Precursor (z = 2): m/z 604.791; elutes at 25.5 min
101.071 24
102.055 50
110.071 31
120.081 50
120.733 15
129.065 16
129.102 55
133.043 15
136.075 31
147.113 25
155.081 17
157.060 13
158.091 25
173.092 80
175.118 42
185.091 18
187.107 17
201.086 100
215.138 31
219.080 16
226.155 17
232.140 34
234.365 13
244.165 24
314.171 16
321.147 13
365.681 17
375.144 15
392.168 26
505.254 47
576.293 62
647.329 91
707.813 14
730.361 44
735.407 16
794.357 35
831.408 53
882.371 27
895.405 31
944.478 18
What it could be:
1. AELTM[Oxidation]AALC[Carbamidomethyl]GR (99%)
Intensity explained: 63%
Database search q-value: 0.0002
Measured neutral mass: 1207.567 Da
Labelled peaks: 102.06 (E immonium); 133.04 (C(cam) immonium); 158.09 (y1-NH3); 173.09 (a2); 175.12 (y1); 201.09 (b2); 215.14 (internal LT); 219.08 (internal M[Oxidation]A); 232.14 (y2); 314.17 (b3); 375.14 (y3-NH3); 392.17 (y3); 505.25 (y4); 576.29 (y5); 647.33 (y6); 730.36 (y7-CH4SO); 794.36 (y7); 831.41 (y8-CH4SO); 895.41 (y8)

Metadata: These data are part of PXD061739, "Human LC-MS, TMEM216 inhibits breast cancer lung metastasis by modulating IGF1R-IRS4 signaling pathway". Organism(s): Homo sapiens. The sample: strain: 293FT; material: cells; genotype: Flag-TMEM216 expression; treatment: Flag pull-down, bait TMEM216; extract: anti-Flag affinity eluate, SDS-PAGE gel band. Digestion: trypsin. These are HCD spectra acquired on Q Exactive.